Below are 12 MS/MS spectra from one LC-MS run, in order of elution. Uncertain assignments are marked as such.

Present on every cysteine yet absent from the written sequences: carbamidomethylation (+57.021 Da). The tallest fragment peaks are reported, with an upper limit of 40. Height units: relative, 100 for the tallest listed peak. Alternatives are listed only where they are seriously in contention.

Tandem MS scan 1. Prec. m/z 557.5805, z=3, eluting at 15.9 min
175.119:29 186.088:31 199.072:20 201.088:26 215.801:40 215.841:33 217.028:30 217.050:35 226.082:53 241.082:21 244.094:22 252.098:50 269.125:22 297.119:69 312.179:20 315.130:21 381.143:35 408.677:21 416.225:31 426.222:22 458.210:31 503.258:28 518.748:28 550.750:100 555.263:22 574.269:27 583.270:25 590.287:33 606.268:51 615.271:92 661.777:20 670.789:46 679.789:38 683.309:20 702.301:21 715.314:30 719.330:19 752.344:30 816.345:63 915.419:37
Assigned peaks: 175.119 y1 +R, 416.225 y4 +GPS, 503.258 y5 +S, 590.287 y6 +S, 719.330 y7 +E, 702.301 y7-NH3
Likeliest peptide: ETQHEPTEESSGPSR, 0.90
Precursor error: +1.0 ppm; Source protein: Transforming acidic coiled-coil containing protein 2 (TACC2, A0A3Q1N9Q2)
Likely also present: ENAEEGQVNM[+15.9949]ENHR, 3+, precursor 558.24. Ions: 244.094 b2, 312.179 y2, 315.130 b3, 426.222 y3, 555.263 y4, 816.345 y6

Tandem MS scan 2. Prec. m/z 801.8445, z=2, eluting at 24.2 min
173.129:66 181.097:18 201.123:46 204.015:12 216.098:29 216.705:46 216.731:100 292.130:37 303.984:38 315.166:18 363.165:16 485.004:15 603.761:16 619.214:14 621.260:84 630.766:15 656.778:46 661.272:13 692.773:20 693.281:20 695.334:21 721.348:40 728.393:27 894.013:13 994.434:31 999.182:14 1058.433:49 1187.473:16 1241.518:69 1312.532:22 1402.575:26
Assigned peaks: 1058.433 y8, 1187.473 y9 +E, 1402.575 y11 +NT, 201.123 b2 +TV, 315.166 b3 +N, 994.434 y8-CH4SO, 692.773 y11-H2O++, 693.281 y11-NH3++, 173.129 a2
Likeliest peptide: TVNTESEM[+15.9949]M[+15.9949]QCLK, 0.90
Precursor error: +0.6 ppm

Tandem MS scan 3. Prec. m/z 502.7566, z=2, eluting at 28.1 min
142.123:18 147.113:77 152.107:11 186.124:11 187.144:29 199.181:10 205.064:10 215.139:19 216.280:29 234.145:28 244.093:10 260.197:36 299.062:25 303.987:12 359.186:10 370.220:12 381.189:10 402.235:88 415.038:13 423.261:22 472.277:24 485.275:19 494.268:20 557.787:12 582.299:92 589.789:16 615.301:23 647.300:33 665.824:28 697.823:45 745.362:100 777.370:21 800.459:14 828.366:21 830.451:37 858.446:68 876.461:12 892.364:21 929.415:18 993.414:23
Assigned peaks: 147.113 y1 +K, 260.197 y2 +L, 472.277 y4 +PD, 800.459 y7 +TVQ, 205.064 b2 +GM[+15.9949]
Likeliest peptide: GM[+15.9949]TVQPDLK, 0.60; QVEEMQLK, 0.05

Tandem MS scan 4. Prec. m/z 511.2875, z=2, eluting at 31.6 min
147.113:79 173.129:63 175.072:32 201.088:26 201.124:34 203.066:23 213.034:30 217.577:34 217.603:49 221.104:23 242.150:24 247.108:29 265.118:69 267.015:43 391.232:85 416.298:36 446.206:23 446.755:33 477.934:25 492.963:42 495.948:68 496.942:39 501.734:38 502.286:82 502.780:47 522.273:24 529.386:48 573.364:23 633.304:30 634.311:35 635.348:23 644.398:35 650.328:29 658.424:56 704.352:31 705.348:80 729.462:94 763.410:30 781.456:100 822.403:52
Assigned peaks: 147.113 y1 +K, 416.298 y3 +IR, 529.386 y4 +I, 658.424 y5 +E, 729.462 y6 +A, 265.118 a2, 502.286 precursor-H2O++
Likeliest peptide: EYAEIIRK, 0.98
Precursor error: +0.1 ppm; Source protein: E2 ubiquitin-conjugating enzyme (UBE2R2, A0A3Q1MLB6)

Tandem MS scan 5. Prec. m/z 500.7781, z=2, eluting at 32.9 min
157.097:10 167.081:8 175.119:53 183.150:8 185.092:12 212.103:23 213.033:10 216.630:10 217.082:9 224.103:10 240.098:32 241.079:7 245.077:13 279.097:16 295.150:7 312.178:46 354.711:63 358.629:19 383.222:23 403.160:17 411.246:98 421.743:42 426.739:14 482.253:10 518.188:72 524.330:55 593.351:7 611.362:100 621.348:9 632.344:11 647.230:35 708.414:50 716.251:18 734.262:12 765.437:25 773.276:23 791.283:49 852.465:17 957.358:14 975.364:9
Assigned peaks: 632.344 y6, 421.743 y8++ +PL
Likeliest peptide: SAPLM[+15.9949]AAPVK, 0.60

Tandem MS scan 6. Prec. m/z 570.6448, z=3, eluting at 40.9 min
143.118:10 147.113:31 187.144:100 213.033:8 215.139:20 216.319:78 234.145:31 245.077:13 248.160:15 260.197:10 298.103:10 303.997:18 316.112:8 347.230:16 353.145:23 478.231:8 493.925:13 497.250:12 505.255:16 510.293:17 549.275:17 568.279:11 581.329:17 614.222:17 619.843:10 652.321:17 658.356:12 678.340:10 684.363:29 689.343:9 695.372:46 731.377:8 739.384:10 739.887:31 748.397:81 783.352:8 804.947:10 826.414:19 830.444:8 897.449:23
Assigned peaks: 147.113 y1 +K, 248.160 y2 +T, 619.843 y10++, 684.363 y11++ +E, 748.397 y12++ +Q, 215.139 b2 +TL, 739.384 y12-H2O++, 739.887 y12-NH3++, 187.144 a2
Likeliest peptide: TLQELRVHENEITK, 0.90
Precursor error: +1.0 ppm; Source protein: Decorin (DCN, P21793)
Likely also present: EDAMNAYISK, 2+, precursor 571.26. Ions: 234.145 y2, 245.077 b2, 316.112 b3, 347.230 y3, 510.293 y4, 581.329 y5, 695.372 y6, 826.414 y7, 897.449 y8

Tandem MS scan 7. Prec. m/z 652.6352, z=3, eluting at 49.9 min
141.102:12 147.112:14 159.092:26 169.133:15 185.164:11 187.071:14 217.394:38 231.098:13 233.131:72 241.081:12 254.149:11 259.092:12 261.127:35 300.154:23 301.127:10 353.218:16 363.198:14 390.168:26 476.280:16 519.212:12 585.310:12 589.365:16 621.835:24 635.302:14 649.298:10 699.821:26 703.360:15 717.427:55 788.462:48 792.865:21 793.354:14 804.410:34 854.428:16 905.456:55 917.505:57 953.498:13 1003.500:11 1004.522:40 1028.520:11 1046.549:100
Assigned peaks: 147.112 y1 +K, 649.298 y11++, 699.821 y12++ +T, 792.865 y13++ +W, 259.092 b2 +EE, 241.081 b2-H2O, 231.098 a2, 159.092 imm. W
Likeliest peptide: EELWTSNEVTM[+15.9949]ETDKK, 0.90
Precursor error: +0.4 ppm
Likely also present: EGIVTTAEQEVK, 2+, precursor 652.34. Ions: 187.071 b2, 300.154 b3, 703.360 y6, 804.410 y7, 905.456 y8, 1004.522 y9

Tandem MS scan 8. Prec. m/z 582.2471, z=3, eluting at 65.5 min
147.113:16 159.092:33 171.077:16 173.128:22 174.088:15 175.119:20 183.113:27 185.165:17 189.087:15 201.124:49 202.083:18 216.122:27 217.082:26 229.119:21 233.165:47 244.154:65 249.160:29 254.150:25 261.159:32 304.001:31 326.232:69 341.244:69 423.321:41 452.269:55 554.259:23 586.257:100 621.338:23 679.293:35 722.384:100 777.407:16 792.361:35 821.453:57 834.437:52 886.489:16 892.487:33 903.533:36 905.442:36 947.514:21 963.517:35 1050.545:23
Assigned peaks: 175.119 y1 +R, 586.257 y9++, 679.293 y11++ +GE, 202.083 b2 +NS, 554.259 y9-CH4SO++, 174.088 a2, 159.092 imm. W
Likeliest peptide: NSWGEPWGEHGWM[+15.9949]R, 0.90
Precursor error: -1.0 ppm; Source protein: Cathepsin Z (CTSZ, P05689)

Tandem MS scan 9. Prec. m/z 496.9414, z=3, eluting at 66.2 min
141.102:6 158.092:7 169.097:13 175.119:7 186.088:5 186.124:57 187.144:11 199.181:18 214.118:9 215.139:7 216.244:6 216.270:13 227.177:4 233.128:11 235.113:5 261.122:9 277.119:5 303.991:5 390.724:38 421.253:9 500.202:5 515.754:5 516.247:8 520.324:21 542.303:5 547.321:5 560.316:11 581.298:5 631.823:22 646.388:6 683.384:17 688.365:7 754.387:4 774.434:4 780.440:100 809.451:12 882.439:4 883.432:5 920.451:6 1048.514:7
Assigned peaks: 920.451 y7, 1048.514 y8 +Q, 581.298 y9++ +L, 631.823 y10++ +T, 688.365 y11++ +I, 227.177 b2 +II, 515.754 y8-H2O++, 516.247 y8-NH3++, 809.451 b7-H2O, 199.181 a2
Likeliest peptide: IITLQEEMERVK, 0.90
Precursor error: +0.4 ppm; Source protein: RUN and FYVE domain containing 3 (RUFY3, A0AAA9SSG8)
Likely also present: NVPYVFVR, 2+, precursor 497.28. Ions: 175.119 y1, 214.118 b2, 421.253 y3, 520.324 y4, 683.384 y5, 780.440 y6

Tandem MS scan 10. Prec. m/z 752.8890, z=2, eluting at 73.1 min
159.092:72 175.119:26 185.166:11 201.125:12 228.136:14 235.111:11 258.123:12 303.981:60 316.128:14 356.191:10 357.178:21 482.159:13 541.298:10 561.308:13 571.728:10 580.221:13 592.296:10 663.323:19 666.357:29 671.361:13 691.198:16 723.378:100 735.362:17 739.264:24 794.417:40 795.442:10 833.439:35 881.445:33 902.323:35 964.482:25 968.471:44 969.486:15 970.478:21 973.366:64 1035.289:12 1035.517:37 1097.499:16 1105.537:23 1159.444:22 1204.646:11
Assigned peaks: 592.296 y6, 833.439 y9 +GIA, 964.482 y10 +M, 1035.517 y11 +A, 357.178 b4, 541.298 b6 +IA
Likeliest peptide: ADIGIAMGIAGSDVSK, 0.90
Precursor error: +2.1 ppm

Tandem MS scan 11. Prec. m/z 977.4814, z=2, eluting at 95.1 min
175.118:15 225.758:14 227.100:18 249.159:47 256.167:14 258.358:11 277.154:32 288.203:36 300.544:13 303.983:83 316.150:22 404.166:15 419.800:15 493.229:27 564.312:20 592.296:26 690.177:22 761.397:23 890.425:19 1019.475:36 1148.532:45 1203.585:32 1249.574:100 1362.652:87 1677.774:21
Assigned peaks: 175.118 y1 +R, 288.203 y2 +L, 761.397 y6, 890.425 y7 +E, 1019.475 y8 +E, 1148.532 y9 +E, 1249.574 y10 +T, 1362.652 y11 +L, 1677.774 y14 +TDV, 277.154 b2 +YI, 493.229 b4 +TD, 592.296 b5 +V, 249.159 a2, 316.150 internal-TDV
Likeliest peptide: YITDVLTEEEACEILR, 0.99
Precursor error: +4.2 ppm; Source protein: Mitochondrial enolase superfamily member 1 (ENOSF1, Q2KIA9)

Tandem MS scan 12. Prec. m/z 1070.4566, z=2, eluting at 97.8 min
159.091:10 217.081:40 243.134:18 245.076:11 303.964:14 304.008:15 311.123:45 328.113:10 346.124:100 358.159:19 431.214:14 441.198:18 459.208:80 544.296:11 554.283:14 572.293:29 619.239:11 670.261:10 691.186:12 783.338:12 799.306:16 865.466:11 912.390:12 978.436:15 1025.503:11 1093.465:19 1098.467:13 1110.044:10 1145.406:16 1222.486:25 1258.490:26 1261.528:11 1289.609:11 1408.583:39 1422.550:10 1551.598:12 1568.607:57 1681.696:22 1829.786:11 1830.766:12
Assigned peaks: 311.123 y2 +YE, 978.436 y8, 1093.465 y9 +D, 1222.486 y10 +E, 1408.583 y11 +W, 1568.607 y12 +C, 1681.696 y13 +L, 217.081 b2 +TD, 346.124 b3 +E, 459.208 b4 +L, 572.293 b5 +L, 1829.786 b15, 328.113 b3-H2O, 441.198 b4-H2O, 554.283 b5-H2O, 431.214 a4, 544.296 a5, 243.134 internal-EL, 245.076 internal-DE, 358.159 internal-DEL, 159.091 imm. W
Likeliest peptide: TDELLCWEDSSGHWLYE, 0.99
Precursor error: +4.4 ppm; Source protein: Nucleoside diphosphate kinase (NME3, A5PK70)

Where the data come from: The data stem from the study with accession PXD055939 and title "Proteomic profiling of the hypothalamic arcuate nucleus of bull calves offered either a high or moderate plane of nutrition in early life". The biological material was derived from Bos taurus. Conditions of this sample: material: hypothalamic arcuate nucleus. The digest was prepared with trypsin. MS instrument: Q Exactive HF | fragmentation: HCD.